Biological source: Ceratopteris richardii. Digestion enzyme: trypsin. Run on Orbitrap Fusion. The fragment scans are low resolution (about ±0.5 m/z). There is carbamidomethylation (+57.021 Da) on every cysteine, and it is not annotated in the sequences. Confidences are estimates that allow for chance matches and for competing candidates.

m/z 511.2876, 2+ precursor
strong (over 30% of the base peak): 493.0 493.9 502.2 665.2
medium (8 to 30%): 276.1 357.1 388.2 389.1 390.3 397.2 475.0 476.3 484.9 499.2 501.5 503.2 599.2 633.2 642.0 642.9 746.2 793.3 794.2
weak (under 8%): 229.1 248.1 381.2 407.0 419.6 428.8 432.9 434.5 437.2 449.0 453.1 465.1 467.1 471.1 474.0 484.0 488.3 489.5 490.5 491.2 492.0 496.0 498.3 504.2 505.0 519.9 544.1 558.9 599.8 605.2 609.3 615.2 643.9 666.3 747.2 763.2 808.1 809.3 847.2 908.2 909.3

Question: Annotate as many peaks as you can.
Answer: y2 276.1; y3 389.1; y5 665.2; y6 793.3; y6^2 397.2; b2 229.1; b3 357.1; b5 633.2; b6 746.2; b7 847.2; y6-H2O^2 388.2; b5-H2O 615.2; y3+i 390.3; y5+i 666.3; b6+i 747.2

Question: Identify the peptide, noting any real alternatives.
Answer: LDQYLLTR
Conf.: 99%

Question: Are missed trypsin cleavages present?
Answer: Missed cleavages: none.

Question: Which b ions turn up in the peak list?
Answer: b2, b3, b5, b6 and b7.

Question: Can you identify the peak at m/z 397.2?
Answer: It is y6^2 at m/z 397.2: the last 6 residues (QYLLTR), charge 2+.

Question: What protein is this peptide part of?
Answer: Translation elongation factor EF1B beta/delta subunit guanine nucleotide exchange domain-containing protein (KP509_32G024000, A0A8T2QT91), residues 18 to 25.